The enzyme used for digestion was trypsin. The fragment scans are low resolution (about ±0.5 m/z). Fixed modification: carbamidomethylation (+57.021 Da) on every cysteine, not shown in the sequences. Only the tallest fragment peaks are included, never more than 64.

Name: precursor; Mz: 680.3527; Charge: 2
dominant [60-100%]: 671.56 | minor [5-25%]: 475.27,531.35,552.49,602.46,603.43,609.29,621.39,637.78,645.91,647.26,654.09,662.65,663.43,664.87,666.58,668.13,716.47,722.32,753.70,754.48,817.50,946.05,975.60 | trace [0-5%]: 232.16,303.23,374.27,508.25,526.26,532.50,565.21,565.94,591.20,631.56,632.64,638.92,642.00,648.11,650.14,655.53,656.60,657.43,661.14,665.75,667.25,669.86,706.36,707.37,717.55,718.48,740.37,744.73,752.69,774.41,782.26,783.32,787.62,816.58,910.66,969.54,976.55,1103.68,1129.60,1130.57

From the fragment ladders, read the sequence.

The precursor at m/z 680.3527 with charge 2+ has a neutral mass of 1358.691 Da.

Reading from the C-terminal end, the y series starts at water plus a proton (19.018):
y2 232.16: +213.14 = perhaps G + R, or N + V (order unknown)
y3 303.23: +71.07 = A
y4 374.27: +71.04 = A
y5 475.27: +101.00 = T
y6 603.43: +128.16 = K/Q
y7 716.47: +113.04 = L/I
y8 817.50: +101.03 = T
y10 975.60: +158.10 = perhaps A + S, or G + T (order unknown)
y11 1103.68: +128.08 = K/Q
What remains between the final y ion and the whole peptide (MH+)? 256.02 = a gap consistent with K/Q + K/Q

These steps get as far as <256.02>(K/Q)<158.10>TL(K/Q)TAA<213.14>, leaving the gaps open. Leu and Ile weigh the same, so both are written L.

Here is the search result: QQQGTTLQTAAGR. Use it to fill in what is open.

256.02 Da is QQ, whose residues add up to 256.117.
158.10 Da is GT, whose residues add up to 158.069.
213.14 Da is GR, whose residues add up to 213.123.
Peptide mass: 1358.690 Da (calculated).

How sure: confident
Interpreted peaks:
y2+	232.16
y3+	303.23
y4+	374.27
y5+	475.27
y6+	603.43
y7+	716.47
y8+	817.50
y10+	975.60
y11+	1103.68
b5-NH3+	526.26
b7-NH3+	740.37
b9-NH3+	969.54
p-H2O++	671.56
y7+ 13C	717.55
y10+ 13C	976.55